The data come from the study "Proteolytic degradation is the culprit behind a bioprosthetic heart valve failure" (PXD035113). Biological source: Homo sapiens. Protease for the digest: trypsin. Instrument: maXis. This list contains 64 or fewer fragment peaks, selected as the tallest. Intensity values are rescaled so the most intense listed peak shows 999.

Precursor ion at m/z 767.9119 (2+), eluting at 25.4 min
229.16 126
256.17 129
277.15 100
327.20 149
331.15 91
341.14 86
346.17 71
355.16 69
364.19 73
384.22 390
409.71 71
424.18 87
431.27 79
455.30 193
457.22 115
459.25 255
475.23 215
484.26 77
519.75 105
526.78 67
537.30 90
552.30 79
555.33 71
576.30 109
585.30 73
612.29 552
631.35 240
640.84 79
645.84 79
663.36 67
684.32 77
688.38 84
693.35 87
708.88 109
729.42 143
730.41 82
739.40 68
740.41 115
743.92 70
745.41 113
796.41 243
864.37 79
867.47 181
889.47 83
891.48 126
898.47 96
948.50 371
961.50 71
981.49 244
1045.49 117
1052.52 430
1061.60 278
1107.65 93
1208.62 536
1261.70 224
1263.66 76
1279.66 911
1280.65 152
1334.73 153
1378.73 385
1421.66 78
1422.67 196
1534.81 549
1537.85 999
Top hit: [+57.0215]-VVAGVANALAHRYH
Assignment confidence: 90%
Close rivals: none in contention
Calculated mass: 1533.8164 Da | Precursor error: -4.7 ppm | Intensity explained: 40% | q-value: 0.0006 | Order taken from the database: L9-A10, H11-H14
Fragment assignments:
229.16 126 ?
256.17 129 b2
277.15 100 ?
327.20 149 b3
331.15 91 ?
341.14 86 ?
346.17 71 ?
355.16 69 ?
364.19 73 ?
384.22 390 b4
409.71 71 ?
424.18 87 ?
431.27 79 ?
455.30 193 ?
457.22 115 ?
459.25 255 ?
475.23 215 ?
484.26 77 ?
519.75 105 ?
526.78 67 y9^2
537.30 90 ?
552.30 79 ?
555.33 71 ?
576.30 109 y10^2
585.30 73 ?
612.29 552 y4
631.35 240 ?
640.84 79 ?
645.84 79 ?
663.36 67 ?
684.32 77 ?
688.38 84 ?
693.35 87 ?
708.88 109 ?
729.42 143 ?
730.41 82 ?
739.40 68 b8
740.41 115 ?
743.92 70 ?
745.41 113 ?
796.41 243 ?
864.37 79 ?
867.47 181 y7
889.47 83 ?
891.48 126 ?
898.47 96 ?
948.50 371 ?
961.50 71 ?
981.49 244 y8
1045.49 117 ?
1052.52 430 y9
1061.60 278 ?
1107.65 93 ?
1208.62 536 y11
1261.70 224 ?
1263.66 76 ?
1279.66 911 y12
1280.65 152 ?
1334.73 153 ?
1378.73 385 y13
1421.66 78 ?
1422.67 196 ?
1534.81 549 p
1537.85 999 ?